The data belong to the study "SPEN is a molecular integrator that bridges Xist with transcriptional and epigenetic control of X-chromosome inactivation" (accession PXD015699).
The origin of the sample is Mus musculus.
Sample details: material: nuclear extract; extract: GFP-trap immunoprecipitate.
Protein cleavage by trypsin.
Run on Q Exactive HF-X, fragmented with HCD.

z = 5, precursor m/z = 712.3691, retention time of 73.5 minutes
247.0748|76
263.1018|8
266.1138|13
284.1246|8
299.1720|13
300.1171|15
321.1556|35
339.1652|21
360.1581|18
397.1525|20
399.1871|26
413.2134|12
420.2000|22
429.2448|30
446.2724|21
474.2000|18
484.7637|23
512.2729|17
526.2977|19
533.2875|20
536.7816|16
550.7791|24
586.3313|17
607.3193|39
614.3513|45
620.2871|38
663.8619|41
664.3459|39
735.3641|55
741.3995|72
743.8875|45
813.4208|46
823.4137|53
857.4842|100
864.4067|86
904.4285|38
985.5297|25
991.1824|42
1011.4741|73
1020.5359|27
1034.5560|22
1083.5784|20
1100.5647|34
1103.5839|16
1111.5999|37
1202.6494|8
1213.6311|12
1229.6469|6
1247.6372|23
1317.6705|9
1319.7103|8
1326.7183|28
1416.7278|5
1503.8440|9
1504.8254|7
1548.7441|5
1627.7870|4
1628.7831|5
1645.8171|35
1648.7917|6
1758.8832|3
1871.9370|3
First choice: DMLNIPSSASHSLHPVLLPSDVFDQPQSVGNKK (confidence 90%)
Modified residues: none; Error: +3.0 ppm; Explained intensity: 36%; Bonds covered: 13 of 32; Order not fixed by the main ion series: D1-M2, P6-H14, P15-L17, S20-V22, P26-V29, G30-K33
Ion assignments:
247.0748 b2
300.1171 int(PSD)
360.1581 b3
399.1871 int(PSDV)
429.2448 y8²⁺
446.2724 y4
474.2000 b4
484.7637 y9-NH3²⁺
550.7791 y10²⁺
823.4137 y15²⁺
857.4842 y8
985.5297 y9
991.1824 y28³⁺
1034.5560 y19²⁺
1100.5647 y10
1247.6372 y11
1548.7441 y14
1627.7870 y15-H2O
1628.7831 y15-NH3
1645.8171 y15
1758.8832 y16